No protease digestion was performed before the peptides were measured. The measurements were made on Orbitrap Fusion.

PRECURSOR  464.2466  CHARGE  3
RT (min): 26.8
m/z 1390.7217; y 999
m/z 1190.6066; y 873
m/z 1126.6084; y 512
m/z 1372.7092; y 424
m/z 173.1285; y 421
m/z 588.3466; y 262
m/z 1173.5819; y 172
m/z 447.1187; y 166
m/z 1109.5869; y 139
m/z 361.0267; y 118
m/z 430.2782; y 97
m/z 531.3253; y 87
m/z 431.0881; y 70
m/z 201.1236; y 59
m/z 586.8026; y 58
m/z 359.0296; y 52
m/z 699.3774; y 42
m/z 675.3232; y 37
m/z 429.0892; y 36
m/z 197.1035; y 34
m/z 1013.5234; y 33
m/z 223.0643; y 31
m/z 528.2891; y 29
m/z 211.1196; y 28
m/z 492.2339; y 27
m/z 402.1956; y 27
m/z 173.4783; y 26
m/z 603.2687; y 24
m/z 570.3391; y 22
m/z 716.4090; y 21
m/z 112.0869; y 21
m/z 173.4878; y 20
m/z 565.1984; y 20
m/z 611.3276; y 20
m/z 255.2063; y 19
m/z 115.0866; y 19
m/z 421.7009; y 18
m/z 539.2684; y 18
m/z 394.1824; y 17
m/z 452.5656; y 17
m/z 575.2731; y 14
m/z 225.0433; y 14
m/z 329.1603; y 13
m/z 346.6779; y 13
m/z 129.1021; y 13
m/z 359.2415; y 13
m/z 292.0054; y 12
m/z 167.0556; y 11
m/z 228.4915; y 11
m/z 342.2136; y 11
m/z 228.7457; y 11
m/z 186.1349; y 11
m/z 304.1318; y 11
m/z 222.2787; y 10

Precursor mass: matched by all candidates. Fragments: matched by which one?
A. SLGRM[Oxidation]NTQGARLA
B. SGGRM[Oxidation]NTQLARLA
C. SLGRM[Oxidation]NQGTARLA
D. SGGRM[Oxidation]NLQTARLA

C, sequence SLGRM[Oxidation]NQGTARLA. Count the b and y ions that match: 6 for A, 2 for B, 9 for C and 3 for D.

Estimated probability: 99%
Peaks accounted for:
1390.7217 precursor
1190.6066 y11
1126.6084 y11-CH4SO
173.1285 a2
588.3466 y6
1173.5819 y11-NH3
430.2782 y4
531.3253 y5
201.1236 b2
586.8026 y11-H2O²⁺
699.3774 y7-NH3
675.3232 b6
402.1956 b7²⁺
570.3391 y6-H2O
716.4090 y7
112.0869 imm R-NH3
611.3276 b6-CH4SO
421.7009 b8-H2O²⁺
329.1603 b6-H2O²⁺
359.2415 y3
342.2136 y3-NH3